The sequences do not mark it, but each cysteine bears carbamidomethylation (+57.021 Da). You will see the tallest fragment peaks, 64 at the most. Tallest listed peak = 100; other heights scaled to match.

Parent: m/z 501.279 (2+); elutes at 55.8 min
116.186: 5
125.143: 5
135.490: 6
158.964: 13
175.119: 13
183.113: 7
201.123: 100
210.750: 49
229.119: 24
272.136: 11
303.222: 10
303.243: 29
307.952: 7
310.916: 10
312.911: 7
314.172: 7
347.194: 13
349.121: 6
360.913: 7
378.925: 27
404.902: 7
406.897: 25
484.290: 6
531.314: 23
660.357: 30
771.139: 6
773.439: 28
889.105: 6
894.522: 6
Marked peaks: 201.123 a2 | 229.119 b2 | 314.172 internal LEA | 347.194 y3 | 531.314 y5 | 660.357 y6 | 773.439 y7
Assignment: DLLEAIAEK - almost certain
Calculated mass: 1000.5441 Da; Matched intensity: 46%; Cleavages seen: 4 of 8; Neutral mass: 1000.543 Da; Order not shown by the fragments: D1-L2, A5-I6, A7-K9

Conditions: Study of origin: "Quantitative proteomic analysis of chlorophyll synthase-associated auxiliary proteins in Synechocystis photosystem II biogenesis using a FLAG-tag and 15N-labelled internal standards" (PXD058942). Species of origin: Synechocystis sp. PCC 6803. Sample conditions: strain: FLAG-ChlG/ΔchlG/ΔhliC; genotype: FLAG-tagged ChlG, chlG deletion, hliC knockout; material: thylakoid membranes; treatment: high light (300 µmol photons m-2 s-1); time: 2 h high light; medium: BG11; extract: anti-FLAG pulldown of FLAG-ChlG complexes. enzyme=trypsin. Instrument | Q Exactive HF.